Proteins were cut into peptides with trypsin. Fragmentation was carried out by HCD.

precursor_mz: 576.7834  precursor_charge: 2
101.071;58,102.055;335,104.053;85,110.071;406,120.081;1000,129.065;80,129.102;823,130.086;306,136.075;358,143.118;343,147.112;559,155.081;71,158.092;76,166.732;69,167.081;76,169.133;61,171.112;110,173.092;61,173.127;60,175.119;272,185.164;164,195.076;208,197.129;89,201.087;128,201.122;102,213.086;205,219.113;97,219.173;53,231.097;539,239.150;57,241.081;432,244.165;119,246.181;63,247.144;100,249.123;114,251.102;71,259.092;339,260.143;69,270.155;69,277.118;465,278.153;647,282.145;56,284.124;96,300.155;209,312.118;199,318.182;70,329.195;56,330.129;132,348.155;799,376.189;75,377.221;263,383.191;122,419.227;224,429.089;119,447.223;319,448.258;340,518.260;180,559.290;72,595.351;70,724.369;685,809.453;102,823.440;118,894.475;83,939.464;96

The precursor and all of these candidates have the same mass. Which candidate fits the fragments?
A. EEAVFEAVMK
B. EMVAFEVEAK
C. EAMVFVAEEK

Answer A: EEAVFEAVMK.

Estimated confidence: high
Matched peaks: 147.112 -> y1; 278.153 -> y2; 377.221 -> y3; 448.258 -> y4; 724.369 -> y6; 823.440 -> y7; 894.475 -> y8; 259.092 -> b2; 330.129 -> b3; 129.102 -> y1-H2O; 130.086 -> y1-NH3; 260.143 -> y2-H2O; 559.290 -> y5-H2O; 241.081 -> b2-H2O; 312.118 -> b3-H2O; 102.055 -> a1; 231.097 -> a2; 143.118 -> int(AV-CO); 171.112 -> int(AV); 173.092 -> int(EA-CO); 201.087 -> int(EA); 247.144 -> int(VF); 249.123 -> int(FE-CO); 277.118 -> int(FE); 282.145 -> int(EAV-H2O); 300.155 -> int(EAV); 318.182 -> int(AVF); 348.155 -> int(FEA); 376.189 -> int(VFE); 447.223 -> int(EAVF); 104.053 -> immonium M; 120.081 -> immonium F